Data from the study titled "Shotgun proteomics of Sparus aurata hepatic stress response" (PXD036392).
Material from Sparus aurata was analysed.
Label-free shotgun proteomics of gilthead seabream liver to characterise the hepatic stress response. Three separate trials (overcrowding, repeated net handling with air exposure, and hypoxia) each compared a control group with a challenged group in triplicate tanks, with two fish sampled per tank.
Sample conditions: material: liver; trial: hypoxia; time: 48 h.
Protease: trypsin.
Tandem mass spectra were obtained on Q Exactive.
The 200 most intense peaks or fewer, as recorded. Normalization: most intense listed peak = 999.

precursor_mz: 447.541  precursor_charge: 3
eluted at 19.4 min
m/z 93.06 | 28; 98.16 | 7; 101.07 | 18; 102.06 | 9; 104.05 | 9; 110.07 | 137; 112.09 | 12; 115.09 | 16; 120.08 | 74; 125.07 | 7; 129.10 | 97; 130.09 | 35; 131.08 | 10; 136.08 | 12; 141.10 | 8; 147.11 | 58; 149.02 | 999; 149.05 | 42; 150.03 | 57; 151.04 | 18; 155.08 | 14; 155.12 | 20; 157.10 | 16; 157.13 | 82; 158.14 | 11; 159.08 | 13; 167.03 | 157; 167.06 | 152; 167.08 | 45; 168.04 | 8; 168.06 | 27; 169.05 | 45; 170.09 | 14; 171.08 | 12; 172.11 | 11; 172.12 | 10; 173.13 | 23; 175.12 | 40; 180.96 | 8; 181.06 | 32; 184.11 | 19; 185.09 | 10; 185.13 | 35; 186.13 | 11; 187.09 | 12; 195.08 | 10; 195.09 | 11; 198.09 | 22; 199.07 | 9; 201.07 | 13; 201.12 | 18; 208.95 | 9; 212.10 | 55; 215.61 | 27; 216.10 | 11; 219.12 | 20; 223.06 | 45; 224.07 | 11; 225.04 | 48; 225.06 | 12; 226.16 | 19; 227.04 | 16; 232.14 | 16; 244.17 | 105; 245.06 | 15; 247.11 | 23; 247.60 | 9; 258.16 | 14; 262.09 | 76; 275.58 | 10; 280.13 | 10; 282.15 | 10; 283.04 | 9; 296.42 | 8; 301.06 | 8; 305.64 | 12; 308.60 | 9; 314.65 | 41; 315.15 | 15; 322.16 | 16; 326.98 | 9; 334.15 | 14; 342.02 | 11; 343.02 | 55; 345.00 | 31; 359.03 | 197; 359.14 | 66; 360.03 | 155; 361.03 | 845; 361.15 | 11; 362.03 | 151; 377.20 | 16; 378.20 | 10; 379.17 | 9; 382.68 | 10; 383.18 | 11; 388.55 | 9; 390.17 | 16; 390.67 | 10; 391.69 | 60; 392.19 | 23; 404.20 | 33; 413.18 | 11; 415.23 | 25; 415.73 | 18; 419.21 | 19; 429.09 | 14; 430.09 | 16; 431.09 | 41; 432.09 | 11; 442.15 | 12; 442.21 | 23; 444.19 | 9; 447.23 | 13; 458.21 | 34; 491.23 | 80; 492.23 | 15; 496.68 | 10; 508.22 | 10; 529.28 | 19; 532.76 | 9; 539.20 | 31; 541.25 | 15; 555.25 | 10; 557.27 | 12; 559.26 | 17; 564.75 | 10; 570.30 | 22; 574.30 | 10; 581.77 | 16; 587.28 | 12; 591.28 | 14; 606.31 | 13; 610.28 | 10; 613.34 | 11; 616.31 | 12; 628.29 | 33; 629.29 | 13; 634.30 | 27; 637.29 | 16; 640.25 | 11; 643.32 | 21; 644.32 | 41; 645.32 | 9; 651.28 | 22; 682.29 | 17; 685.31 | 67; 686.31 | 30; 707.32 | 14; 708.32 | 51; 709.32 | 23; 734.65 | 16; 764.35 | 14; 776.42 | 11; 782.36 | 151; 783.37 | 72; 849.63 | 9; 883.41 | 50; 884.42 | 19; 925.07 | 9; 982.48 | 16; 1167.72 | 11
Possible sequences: {"PNM[+15.9949]VTPGHSC[+57.0215]PK": "98%"}
Chemical formula: C55H89N17O18S2
Monoisotopic mass: 1339.6013 Da
Intensity explained: 24%
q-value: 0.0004
Source protein: Fructose-bisphosphate aldolase B (aldob, P53447)
Protein positions: 231-242
Stretches of unproven order: P1-N2
Ions assigned:
Imm-M: 104.05
Imm-H: 110.07
y1-H2O: 129.10
y1-NH3: 130.09
y1: 147.11
a2: 184.11
b2-NH3: 195.08
b2: 212.10
y2-H2O: 226.16
y2: 244.17
y5-H2O^2: 305.64
y5^2: 314.65
y5^2 iso1: 315.15
y6-H2O^2: 334.15
b3: 359.14
int NM[+15.9949]V: 361.15
int PGHS: 379.17
y7-H2O^2: 382.68
y7^2: 391.69
y7^2 iso1: 392.19
y3: 404.20
int GHSC[+57.0215]: 442.15
y8^2: 442.21
b4: 458.21
y4: 491.23
y4 iso1: 492.23
int PGHSC[+57.0215]: 539.20
b5-H2O: 541.25
b5: 559.26
y5-H2O: 610.28
y5: 628.29
y5 iso1: 629.29
y6: 685.31
y6 iso1: 686.31
y7-H2O: 764.35
y7: 782.36
y7 iso1: 783.37
y8: 883.41
y8 iso1: 884.42
y9: 982.48